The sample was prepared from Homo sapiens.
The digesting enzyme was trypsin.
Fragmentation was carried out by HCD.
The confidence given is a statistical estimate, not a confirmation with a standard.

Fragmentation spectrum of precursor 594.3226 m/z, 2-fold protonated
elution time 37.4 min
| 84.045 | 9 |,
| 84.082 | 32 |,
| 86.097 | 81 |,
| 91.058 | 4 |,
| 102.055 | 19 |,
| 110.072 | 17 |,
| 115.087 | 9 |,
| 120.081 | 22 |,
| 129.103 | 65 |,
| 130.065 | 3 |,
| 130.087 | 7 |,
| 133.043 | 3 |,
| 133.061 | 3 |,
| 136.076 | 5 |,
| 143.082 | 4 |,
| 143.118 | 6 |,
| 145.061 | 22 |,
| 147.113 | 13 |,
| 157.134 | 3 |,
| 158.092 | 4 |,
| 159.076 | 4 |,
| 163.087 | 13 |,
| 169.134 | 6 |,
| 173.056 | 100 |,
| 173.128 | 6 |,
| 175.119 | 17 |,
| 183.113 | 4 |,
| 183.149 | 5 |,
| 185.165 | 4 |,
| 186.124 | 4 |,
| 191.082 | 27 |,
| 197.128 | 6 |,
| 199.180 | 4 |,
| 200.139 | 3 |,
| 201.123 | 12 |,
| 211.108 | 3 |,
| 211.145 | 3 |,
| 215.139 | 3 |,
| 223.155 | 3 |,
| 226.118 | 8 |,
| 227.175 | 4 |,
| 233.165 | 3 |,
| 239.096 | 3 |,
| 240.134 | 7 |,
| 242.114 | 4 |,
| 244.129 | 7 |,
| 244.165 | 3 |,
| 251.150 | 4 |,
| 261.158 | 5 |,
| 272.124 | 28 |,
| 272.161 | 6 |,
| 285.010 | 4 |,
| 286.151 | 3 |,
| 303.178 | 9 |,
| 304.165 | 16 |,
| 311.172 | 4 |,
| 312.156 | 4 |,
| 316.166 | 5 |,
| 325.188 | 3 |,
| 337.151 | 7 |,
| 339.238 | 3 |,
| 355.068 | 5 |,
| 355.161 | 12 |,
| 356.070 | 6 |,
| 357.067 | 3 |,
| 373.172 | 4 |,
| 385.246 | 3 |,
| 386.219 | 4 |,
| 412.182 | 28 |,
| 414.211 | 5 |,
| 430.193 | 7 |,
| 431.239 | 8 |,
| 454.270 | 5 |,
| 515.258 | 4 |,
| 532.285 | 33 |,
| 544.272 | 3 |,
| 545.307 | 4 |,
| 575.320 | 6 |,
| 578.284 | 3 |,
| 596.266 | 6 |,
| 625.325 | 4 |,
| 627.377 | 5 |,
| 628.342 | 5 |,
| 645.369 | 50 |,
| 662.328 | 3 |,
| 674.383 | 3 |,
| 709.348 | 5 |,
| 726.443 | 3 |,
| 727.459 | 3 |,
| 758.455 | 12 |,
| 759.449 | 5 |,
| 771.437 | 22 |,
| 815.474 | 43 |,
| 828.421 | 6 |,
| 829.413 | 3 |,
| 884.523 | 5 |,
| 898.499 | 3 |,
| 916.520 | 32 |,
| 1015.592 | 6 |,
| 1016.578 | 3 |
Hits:
#1 (+43.01)-EVTGIITQGAR: 99%
Calculated monoisotopic mass: 1186.6306 Da; Share of listed intensity explained: 56%; Source protein: Lactadherin (MFGE8, Q08431); Protein's organism: Homo sapiens; Measured neutral mass: 1186.631 Da; Order not fixed by the main ion series: G9-A10
Identified fragments: {"imm. E-H2O": 84.045, "imm. L/I": 86.097, "imm. E": 102.055, "a1": 145.061, "y1-NH3": 158.092, "TG internal": 159.076, "b1": 173.056, "VT-CO internal": 173.128, "y1": 175.119, "VT-H2O internal": 183.113, "IT-H2O internal": 197.128, "II-CO internal": 199.180, "VT internal": 201.123, "IT internal": 215.139, "II internal": 227.175, "a2": 244.129, "b2": 272.124, "TGI internal": 272.161, "y3-NH3": 286.151, "y3": 303.178, "b3-H2O": 355.161, "b3": 373.172, "TGII internal": 385.246, "b4-H2O": 412.182, "y4-NH3": 414.211, "b4": 430.193, "y4": 431.239, "y5-NH3": 515.258, "y5": 532.285, "y6-NH3": 628.342, "y6": 645.369, "y7": 758.455, "y8": 815.474, "y9": 916.520, "y10": 1015.592}